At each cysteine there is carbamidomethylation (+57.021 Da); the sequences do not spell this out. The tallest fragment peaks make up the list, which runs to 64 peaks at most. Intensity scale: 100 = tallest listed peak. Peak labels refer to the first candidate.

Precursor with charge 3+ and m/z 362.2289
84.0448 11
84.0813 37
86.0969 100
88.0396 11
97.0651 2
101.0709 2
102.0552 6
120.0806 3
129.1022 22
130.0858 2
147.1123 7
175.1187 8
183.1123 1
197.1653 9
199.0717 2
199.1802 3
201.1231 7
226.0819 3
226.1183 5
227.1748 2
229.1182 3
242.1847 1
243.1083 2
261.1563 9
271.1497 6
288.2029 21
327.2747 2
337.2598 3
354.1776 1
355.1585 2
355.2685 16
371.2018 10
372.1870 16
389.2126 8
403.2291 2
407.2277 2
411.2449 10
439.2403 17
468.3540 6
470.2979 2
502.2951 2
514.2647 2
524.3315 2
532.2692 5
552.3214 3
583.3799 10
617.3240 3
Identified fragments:
* 147.11 = y1
* 261.16 = y2
* 389.21 = y3
* 502.30 = y4
* 617.32 = y5
* 242.18 = b2
* 355.27 = b3
* 468.35 = b4
* 583.38 = b5
* 129.10 = y1-H2O
* 130.09 = y1-NH3
* 371.20 = y3-H2O
* 372.19 = y3-NH3
* 337.26 = b3-H2O
* 327.27 = a3
* 199.18 = LI-CO internal
* 201.12 = LD-CO internal
* 227.17 = LI internal
* 229.12 = LD internal
* 243.11 = QN internal
* 84.04 = imm(Q-NH3)
* 84.08 = imm(K-NH3)
* 86.10 = imm(L/I)
* 88.04 = imm(D)
* 101.07 = imm(Q)
Peptide candidates:
  KLILDIQNK [almost certain]
Precursor mass error: -0.3 ppm
Cleavages seen: 7 of 8
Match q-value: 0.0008
Cleavage: one end was not made by the enzyme
Stretches of unproven order: K1-L2

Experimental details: The enzyme used for digestion was trypsin. Spectra from Q Exactive Plus.